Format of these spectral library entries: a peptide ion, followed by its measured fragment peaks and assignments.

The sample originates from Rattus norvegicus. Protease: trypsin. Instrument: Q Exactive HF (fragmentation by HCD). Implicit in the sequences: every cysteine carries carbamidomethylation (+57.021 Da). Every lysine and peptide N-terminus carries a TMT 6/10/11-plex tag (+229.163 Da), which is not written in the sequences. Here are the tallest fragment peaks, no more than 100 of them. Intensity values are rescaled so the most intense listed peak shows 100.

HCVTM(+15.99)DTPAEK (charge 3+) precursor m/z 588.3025
<peaks>
101.071(3)
106.938(2)
110.071(4) (H immonium)
133.043(3) (C(cam) immonium)
141.102(4)
169.098(4)
169.133(5)
175.119(5)
195.342(2)
207.124(2)
218.009(6)
218.035(14)
230.171(16) (tag ion)
235.120(2)
245.096(5)
248.180(2)
262.122(3)
272.667(2)
299.670(3)
301.243(3)
304.316(3)
314.119(3)
321.196(20)
329.238(2)
337.210(8) (y4++)
355.186(4) (b4-H2O++)
357.458(2)
364.116(3)
364.192(4) (b4++)
367.228(6) (b1)
369.721(7)
376.276(16) (y1)
377.135(2)
400.276(2)
401.232(3)
405.124(3)
412.173(2)
418.251(3)
428.701(2) (b5-H2O++)
429.212(3)
447.312(2)
472.781(4)
473.287(5)
486.776(9)
490.316(5)
495.222(6) (b6++)
495.290(5)
504.335(7)
505.321(11) (y2)
527.259(7) (b2)
528.255(8)
544.330(56)
545.752(2) (b7++)
546.331(2)
550.806(7)
556.835(7)
557.333(100)
557.432(4)
561.314(5)
568.284(2)
576.356(9) (y3)
576.785(3)
582.322(4)
586.333(2)
591.363(19)
598.334(3) (a3)
609.846(4)
626.330(6) (b3)
630.374(10)
641.386(7)
662.403(25)
673.410(30) (y4)
694.373(6)
727.370(3) (b4)
773.434(6)
785.426(5)
790.461(14)
798.392(3)
804.444(2)
925.428(3)
927.511(6)
928.527(3)
1019.505(3) (y7-NH3)
1024.572(9)
1055.498(5)
1187.287(2)
1672.851(2)
</peaks>
Conf.: 0.99

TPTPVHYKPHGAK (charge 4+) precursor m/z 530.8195
<peaks>
100.113(19)
101.071(8)
102.056(5)
110.072(63) (H immonium)
112.087(6)
115.087(5)
120.081(8)
132.102(8)
133.043(4)
136.076(57) (Y immonium)
158.093(6)
171.077(5)
175.119(39)
181.097(14)
191.085(4)
230.171(42) (tag ion)
235.120(5)
243.134(7)
248.181(11)
287.152(9)
287.692(7)
290.146(9)
292.130(8)
300.172(4)
304.176(6)
321.201(6) (y4++)
322.189(6)
326.196(5)
329.698(4)
331.217(7) (b1)
343.256(4)
363.195(4)
369.726(4) (y5++)
376.275(32) (y1)
397.207(5)
397.706(7)
400.258(4)
420.262(4) (y7+++)
431.321(16)
431.752(12) (b6++)
438.248(4)
445.258(4)
447.312(17) (y2)
460.279(5)
461.611(10) (b8+++)
465.949(15) (y8+++)
477.324(6)
487.309(4) (y3-NH3)
491.264(4)
492.260(5)
494.268(4)
495.606(4)
497.274(61)
498.275(100)
499.287(13)
500.257(4)
502.282(23)
504.337(19) (y3)
505.324(10)
509.272(6)
510.660(6)
511.306(6) (b3-H2O)
513.256(25)
518.254(15)
521.272(6)
521.789(5)
522.263(25)
548.357(19) (y6++)
560.400(6)
561.401(7)
574.378(26)
587.322(8)
588.331(10)
589.317(8)
597.685(4)
629.890(23) (y7++)
641.396(8) (y4)
655.052(6)
655.396(7)
655.717(6)
665.350(12)
689.455(5)
691.912(10) (b8++)
693.318(9)
697.439(6)
698.422(19) (y8++)
717.383(5)
717.898(9)
718.411(10)
725.443(21) (b5)
738.447(27) (y5)
757.436(8)
758.358(12)
768.383(13)
772.402(7)
835.298(10)
879.413(4)
887.427(8)
905.462(4)
934.370(12)
</peaks>
Conf.: 0.99

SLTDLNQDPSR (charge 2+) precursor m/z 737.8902
<peaks>
110.072(30)
112.087(3) (R-NH3 immonium)
136.076(5)
157.109(2) (y1-H2O)
158.092(3) (y1-NH3)
169.134(3)
173.150(5)
175.119(32) (y1)
175.156(6)
188.160(3)
216.861(9)
216.887(5)
230.170(50) (tag ion)
248.181(11)
252.147(2)
287.192(7)
289.207(2) (a1)
295.152(4)
301.209(3)
303.223(13)
312.179(3)
317.204(12) (b1)
325.702(2)
330.215(3)
331.219(40)
341.194(5) (y3-H2O)
342.177(9) (y3-NH3)
345.197(4)
359.204(100) (y3)
376.276(20)
414.294(2)
430.289(6) (b2)
477.329(5)
513.335(10)
527.338(3)
531.334(4) (b3)
573.817(3)
578.830(2)
579.327(8)
580.306(4)
595.369(7)
601.343(5)
607.291(2)
608.292(8)
622.417(8)
645.338(3)
646.362(24) (b4)
652.325(2)
656.384(12)
659.837(3)
682.327(6)
702.367(3)
705.392(4)
705.873(3)
707.359(3)
707.913(4)
708.915(5)
709.342(34)
715.359(3)
716.373(3)
716.910(16)
721.908(4)
723.374(4)
728.379(4)
728.888(10) (parent-H2O++)
729.387(12) (parent-NH3++)
729.917(18)
730.406(10)
759.451(5) (b5)
781.393(7)
793.428(3)
821.465(22)
829.416(15) (y7)
873.486(4) (b6)
882.479(6)
950.505(3)
981.534(3)
1001.548(3) (b7)
1045.486(3) (y9)
1052.585(5)
1098.555(3) (b8-H2O)
1099.547(3) (b8-NH3)
1116.576(45) (b8)
1129.595(2)
1146.630(56)
1157.632(3)
1158.589(3) (y10)
1165.668(6)
1245.601(4)
1247.669(6)
1286.686(3)
1300.637(3)
1301.649(3)
1302.702(4)
1315.615(2)
1316.632(8)
1317.635(13)
1318.661(16)
1319.680(17)
1321.710(6)
</peaks>
Conf.: 0.99

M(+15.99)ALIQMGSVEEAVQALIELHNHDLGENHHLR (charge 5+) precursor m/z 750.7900
<peaks>
101.072(14) (Q immonium)
102.056(6) (E immonium)
104.053(16) (M immonium)
120.081(10)
136.076(9)
159.092(16)
175.119(11) (y1)
183.150(44)
211.145(23)
213.087(11)
229.119(24)
230.170(9) (tag ion)
242.152(8)
243.135(6)
252.134(12)
267.172(8)
280.168(8)
281.167(14)
288.203(11) (y2)
298.178(6)
304.313(6)
311.136(17)
326.173(10)
330.133(6)
337.711(11)
342.203(28)
343.255(24)
362.733(10)
376.276(29)
377.713(6)
379.234(52)
395.193(10)
396.225(9)
401.742(8)
424.220(34)
426.250(16)
430.201(8)
441.275(8)
448.244(13) (b2)
454.751(7)
466.230(43)
491.772(17)
494.261(19)
497.332(9) (b3-CH4SO)
507.320(8)
552.819(10)
553.262(76)
561.328(40) (b3)
566.354(7)
584.814(12)
594.350(19)
610.318(11)
610.831(7)
629.373(11)
645.362(11)
645.796(11)
652.331(20)
657.361(100)
661.332(6)
673.379(6)
674.414(35) (b4)
676.382(7)
677.862(6)
708.391(12)
722.415(14)
740.375(8)
741.920(8)
752.427(14)
754.420(6)
758.442(13)
780.331(13)
796.399(9) (y13++)
802.474(33) (b5)
844.458(17)
860.925(10) (y14++)
862.443(7) (y7)
871.531(15)
877.396(23)
906.517(30)
908.488(16)
917.462(13) (y15++)
920.508(9)
974.011(11) (y16++)
974.498(13)
975.519(8) (y8)
976.482(9)
977.513(8)
979.550(11)
982.538(11)
1007.558(56)
1009.531(24) (y17++)
1010.020(21)
1065.033(13) (y18-NH3++)
1073.548(19) (y18++)
1090.579(6)
1104.641(8)
1122.585(92)
1146.582(7)
1158.606(9) (y20++)
1223.135(6) (y21++)
</peaks>
Conf.: 0.99

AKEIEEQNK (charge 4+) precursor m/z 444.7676
<peaks>
101.072(5) (Q immonium)
102.055(9) (E immonium)
110.072(23)
112.087(4)
114.066(3)
115.087(2)
116.071(3)
120.081(10)
133.043(8)
134.045(3)
149.045(12)
158.093(7)
167.056(9)
171.149(6)
175.119(48)
186.124(2)
199.145(12)
217.668(3)
217.706(3)
218.270(4)
218.291(4)
218.314(1)
223.065(3)
225.043(4)
229.130(34)
230.171(18) (tag ion)
234.150(1)
240.098(3)
241.079(2)
246.156(4)
248.182(5)
270.182(5)
278.135(4)
280.220(2)
300.688(2)
304.313(2)
313.243(2)
320.663(1)
322.190(2)
324.988(2)
328.199(4)
329.737(3) (b2++)
330.271(1)
341.018(17)
343.255(2)
343.878(2)
359.029(100)
359.211(6)
376.276(21) (y1)
380.259(4)
386.713(2)
393.758(2)
394.257(25) (b3++)
402.275(1)
408.738(2)
409.253(3)
418.203(8)
426.282(4)
427.266(14)
429.089(9)
436.803(3)
450.802(14) (b4++)
472.299(11)
472.767(5)
473.289(4) (y2-NH3)
490.319(16) (y2)
491.308(6)
495.282(2) (y6++)
501.323(4)
506.317(4) (b5-H2O++)
514.824(2)
515.320(25) (b5++)
529.312(3)
552.839(2)
555.262(9)
556.841(2)
562.338(4)
564.828(1)
565.846(5)
566.332(3)
570.349(2)
570.838(3) (b6-H2O++)
579.349(3)
579.842(12) (b6++)
588.360(5)
601.353(4) (y3-NH3)
602.346(2)
618.384(2) (y3)
619.369(8)
643.376(2)
643.875(3) (b7++)
675.419(2)
679.407(2)
688.385(2)
691.391(2)
712.370(2)
715.296(4)
730.391(1) (y4-NH3)
751.397(2)
779.395(3)
</peaks>
Conf.: 0.99

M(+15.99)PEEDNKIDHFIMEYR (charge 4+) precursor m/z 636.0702
<peaks>
101.071(7)
102.056(5) (E immonium)
110.072(32) (H immonium)
120.081(22) (F immonium)
136.076(20) (Y immonium)
159.092(27)
173.149(6)
175.119(6) (y1)
175.156(4)
176.160(5)
230.171(74) (tag ion)
248.181(6)
301.244(11)
322.189(5)
329.239(28)
338.182(18) (y2)
343.255(12)
358.231(11)
360.202(4)
375.274(5)
376.276(67)
377.205(5) (b1)
430.286(4)
433.298(7)
442.323(13)
451.826(12)
452.324(100)
471.314(6)
472.300(8)
473.330(5)
477.323(4)
488.360(5)
489.360(36)
498.243(4) (y7++)
504.337(4)
505.296(13)
509.334(5)
509.837(40)
528.333(10)
540.620(7)
542.354(5)
556.370(8)
560.282(7)
561.953(7) (b10+++)
565.345(7)
565.633(4) (y11+++)
571.367(13)
591.368(6)
598.263(15) (y4)
608.350(7)
618.397(6)
620.072(11) (parent-CH4SO++++)
620.319(13) (parent-CH4SO++++ isotope)
627.405(7)
629.387(6)
630.385(7)
630.722(12)
652.424(20)
659.843(5) (b7++)
673.447(8)
688.335(9)
700.409(9)
711.351(26) (y5)
716.394(6)
722.359(4) (y15+++)
731.484(5)
733.423(14)
734.428(23)
741.900(22)
754.426(6)
757.440(8)
773.895(12) (b9++)
774.379(10)
775.440(5)
783.376(4) (b5-CH4SO)
784.477(6)
789.969(27)
802.524(7)
813.495(7)
817.383(6)
838.497(6)
839.503(15)
840.492(5)
841.479(5)
847.516(7)
858.412(17) (y6)
866.507(6)
867.013(9)
868.500(6)
875.022(34)
875.523(69)
882.500(4)
889.498(24)
915.615(9)
995.484(5) (y7)
1004.527(36)
1056.512(4)
1073.547(20)
1114.682(5)
1115.703(14)
</peaks>
Conf.: 0.99